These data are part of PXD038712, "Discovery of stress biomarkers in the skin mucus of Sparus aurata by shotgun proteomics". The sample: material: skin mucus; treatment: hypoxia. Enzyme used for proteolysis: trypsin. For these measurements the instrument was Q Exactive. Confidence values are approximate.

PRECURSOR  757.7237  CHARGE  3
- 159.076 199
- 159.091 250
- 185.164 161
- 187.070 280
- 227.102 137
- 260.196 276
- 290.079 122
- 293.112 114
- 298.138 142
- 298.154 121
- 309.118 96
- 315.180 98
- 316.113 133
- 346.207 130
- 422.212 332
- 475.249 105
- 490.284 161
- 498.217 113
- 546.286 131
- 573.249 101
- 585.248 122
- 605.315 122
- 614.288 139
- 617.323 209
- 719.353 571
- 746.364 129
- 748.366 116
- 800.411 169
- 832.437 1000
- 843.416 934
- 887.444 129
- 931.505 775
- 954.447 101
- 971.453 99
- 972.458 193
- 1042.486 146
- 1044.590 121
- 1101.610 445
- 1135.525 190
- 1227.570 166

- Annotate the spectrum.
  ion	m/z
y2 +LK	260.196
y4 +TE	490.284
y5 +D	605.315
y6 +N	719.353
y7 +I	832.437
y8 +V	931.505
y9 +L	1044.590
y10 +G	1101.610
b2 +WK	315.180
b8	971.453
b9 +A	1042.486
b11 +QG	1227.570
b11^2	614.288
b2-NH3	298.154
imm(W)	159.091

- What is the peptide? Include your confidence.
  WKVENQEGAQGLVINDTELK
Probability correct: 0.99
Another precursor seems to contribute: DAETSVEC[Carbamidomethyl]EIYEPEAAEAQK (3+, m/z 757.00): b2 187.070, b3 316.113, y3 346.207, y4 475.249, y5 546.286, y6 617.323, y7 746.364, y8 843.416, y9 972.458, y10 1135.525